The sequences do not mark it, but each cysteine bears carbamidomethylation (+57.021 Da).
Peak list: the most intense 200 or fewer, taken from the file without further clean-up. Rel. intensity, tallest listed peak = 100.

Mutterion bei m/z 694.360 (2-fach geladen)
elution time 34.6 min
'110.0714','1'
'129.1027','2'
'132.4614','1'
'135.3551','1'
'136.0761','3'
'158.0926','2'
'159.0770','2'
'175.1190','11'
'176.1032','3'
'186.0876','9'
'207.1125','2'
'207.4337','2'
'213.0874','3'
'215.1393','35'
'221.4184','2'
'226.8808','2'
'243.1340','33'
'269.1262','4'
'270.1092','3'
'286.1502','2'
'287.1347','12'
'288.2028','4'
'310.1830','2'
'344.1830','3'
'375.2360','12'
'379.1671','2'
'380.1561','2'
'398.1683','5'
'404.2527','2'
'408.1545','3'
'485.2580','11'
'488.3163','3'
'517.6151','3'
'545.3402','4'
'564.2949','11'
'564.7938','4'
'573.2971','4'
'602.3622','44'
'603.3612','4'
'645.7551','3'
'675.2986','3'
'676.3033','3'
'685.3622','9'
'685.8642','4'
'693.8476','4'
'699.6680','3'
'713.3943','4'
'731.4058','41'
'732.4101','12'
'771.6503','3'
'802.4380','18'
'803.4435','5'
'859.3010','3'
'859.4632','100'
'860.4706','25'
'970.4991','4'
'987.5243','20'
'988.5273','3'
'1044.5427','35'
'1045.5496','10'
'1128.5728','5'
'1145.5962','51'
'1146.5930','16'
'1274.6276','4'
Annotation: 859.46: y9; 1145.60: y12; 602.36: y6; 731.41: y7; 1044.54: y11; 215.14: a2; 243.13: b2; 860.47: y9 isotope; 987.52: y10; 802.44: y8; 1146.59: y12 isotope; 375.24: y3; 732.41: y7 isotope; 287.13: internal-TGQ; 485.26: y10-H2O++; 564.29: y12-H2O++; 175.12: y1; 1045.55: y11 isotope; 186.09: internal-GQ; 685.36: precursor-H2O++; 1128.57: y12-NH3; 803.44: y8 isotope; 1274.63: y13; 603.36: y6 isotope; 573.30: y12++; 545.34: y5; 970.50: y10-NH3; 288.20: y2; 269.13: internal-TGQ-H2O; 564.79: y12-H2O++ isotope; 685.86: precursor-H2O++ isotope; 713.39: y7-H2O; 344.18: b3; 988.53: y10 isotope; 488.32: y4; 158.09: y1-NH3; 159.08: internal-TG
Candidate: IETGQGAEGGLSLR
Match confidence: highly likely, 90%
Modified residues: none
Monoisotopic mass: 1386.7103 Da
Share of listed intensity explained: 89%
Bonds covered: 13 of 13
Protein: Regulator of G-protein signaling 3 (RGS3, P49796)
Taxon: Homo sapiens
Measured neutral mass: 1386.705 Da
Stretches of unproven order: none

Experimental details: Sample origin: Homo sapiens. Spectra were acquired by HCD fragmentation.